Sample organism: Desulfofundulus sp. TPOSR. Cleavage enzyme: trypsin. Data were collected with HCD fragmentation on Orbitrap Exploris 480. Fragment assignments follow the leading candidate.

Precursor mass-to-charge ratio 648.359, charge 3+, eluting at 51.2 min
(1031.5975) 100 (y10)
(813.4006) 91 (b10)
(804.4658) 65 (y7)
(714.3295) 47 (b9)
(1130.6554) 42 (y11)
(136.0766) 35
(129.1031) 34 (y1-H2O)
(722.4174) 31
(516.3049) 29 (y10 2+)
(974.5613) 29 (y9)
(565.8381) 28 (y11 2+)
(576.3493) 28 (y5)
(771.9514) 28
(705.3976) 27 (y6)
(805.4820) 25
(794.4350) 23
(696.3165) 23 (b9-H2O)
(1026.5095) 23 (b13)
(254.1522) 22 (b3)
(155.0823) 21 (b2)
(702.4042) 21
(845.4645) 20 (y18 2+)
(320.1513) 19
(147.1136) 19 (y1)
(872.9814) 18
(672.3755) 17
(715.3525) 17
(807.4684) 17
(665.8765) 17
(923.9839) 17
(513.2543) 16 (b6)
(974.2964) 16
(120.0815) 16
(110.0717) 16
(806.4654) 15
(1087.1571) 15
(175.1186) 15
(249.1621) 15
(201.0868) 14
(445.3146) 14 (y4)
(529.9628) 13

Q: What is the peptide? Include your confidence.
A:
- PGVAGMSGGVVGGIVEMLGKK: high

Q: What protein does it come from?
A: Uncharacterized conserved protein YloU, alkaline shock protein (Asp23) family (SAMN02745219_01777, A0A1M6GLP0, Desulfofundulus thermosubterraneus), residues 45 to 65.